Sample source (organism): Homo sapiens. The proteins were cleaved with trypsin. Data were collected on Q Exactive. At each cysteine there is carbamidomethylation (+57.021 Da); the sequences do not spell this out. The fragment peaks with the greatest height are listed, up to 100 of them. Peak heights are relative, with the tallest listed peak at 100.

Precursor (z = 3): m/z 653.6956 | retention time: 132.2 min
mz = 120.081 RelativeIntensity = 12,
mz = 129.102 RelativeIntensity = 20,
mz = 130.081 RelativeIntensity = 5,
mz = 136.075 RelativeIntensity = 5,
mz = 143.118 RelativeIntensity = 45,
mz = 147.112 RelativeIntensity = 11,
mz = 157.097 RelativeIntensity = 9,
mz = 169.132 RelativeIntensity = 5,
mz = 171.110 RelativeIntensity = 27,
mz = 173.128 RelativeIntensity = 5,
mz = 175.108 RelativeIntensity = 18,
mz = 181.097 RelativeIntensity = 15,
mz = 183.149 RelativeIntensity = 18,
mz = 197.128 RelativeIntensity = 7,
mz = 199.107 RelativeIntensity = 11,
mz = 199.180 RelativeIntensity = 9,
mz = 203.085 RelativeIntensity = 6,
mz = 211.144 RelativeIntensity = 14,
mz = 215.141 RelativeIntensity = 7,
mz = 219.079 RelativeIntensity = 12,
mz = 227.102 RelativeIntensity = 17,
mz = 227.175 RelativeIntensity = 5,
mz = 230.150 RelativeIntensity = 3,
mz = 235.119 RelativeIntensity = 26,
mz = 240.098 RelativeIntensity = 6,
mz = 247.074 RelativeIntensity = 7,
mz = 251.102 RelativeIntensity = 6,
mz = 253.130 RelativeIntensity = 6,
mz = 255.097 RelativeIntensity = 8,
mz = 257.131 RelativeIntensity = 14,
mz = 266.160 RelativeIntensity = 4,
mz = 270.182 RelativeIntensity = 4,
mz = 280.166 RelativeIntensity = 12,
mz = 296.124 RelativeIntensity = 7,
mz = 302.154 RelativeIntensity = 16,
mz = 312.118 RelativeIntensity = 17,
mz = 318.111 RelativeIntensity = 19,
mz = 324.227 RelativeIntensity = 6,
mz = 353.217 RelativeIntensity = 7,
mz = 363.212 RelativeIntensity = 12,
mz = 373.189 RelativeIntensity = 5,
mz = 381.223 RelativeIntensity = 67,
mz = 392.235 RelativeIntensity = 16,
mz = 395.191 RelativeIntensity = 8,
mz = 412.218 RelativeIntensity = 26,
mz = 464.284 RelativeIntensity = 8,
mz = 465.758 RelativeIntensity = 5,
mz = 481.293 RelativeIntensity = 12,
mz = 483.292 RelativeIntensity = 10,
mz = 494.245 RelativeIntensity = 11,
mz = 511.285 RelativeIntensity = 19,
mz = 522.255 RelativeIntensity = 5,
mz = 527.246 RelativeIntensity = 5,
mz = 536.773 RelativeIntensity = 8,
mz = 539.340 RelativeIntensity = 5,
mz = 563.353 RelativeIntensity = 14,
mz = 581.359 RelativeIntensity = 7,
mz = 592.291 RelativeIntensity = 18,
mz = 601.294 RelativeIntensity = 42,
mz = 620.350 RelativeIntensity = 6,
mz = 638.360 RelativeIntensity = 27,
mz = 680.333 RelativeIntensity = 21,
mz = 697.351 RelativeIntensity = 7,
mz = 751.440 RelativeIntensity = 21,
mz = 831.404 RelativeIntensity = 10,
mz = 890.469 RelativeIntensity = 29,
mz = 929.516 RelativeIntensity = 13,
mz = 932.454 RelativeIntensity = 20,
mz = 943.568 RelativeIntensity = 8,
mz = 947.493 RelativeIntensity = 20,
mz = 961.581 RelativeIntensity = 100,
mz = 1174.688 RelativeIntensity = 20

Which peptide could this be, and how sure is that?
GIMADPTVNVPLLGTVPHK (prob. 99%)

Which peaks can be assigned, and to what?
mz,ion
129.102,y1-H2O
143.118,a2
147.112,y1
171.110,b2
266.160,y2-H2O
302.154,b3
318.111,int(MAD)
324.227,int(PLL)
363.212,y3-H2O
373.189,b4
381.223,y3
412.218,int(PTVN)
481.293,y9 2+
511.285,int(PTVNV)
620.350,y6-H2O
638.360,y6
751.440,y7
943.568,y9-H2O
961.581,y9
1174.688,y11

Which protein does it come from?
Wnt inhibitory factor 1 (WIF1, Q9Y5W5), residues 112 to 130.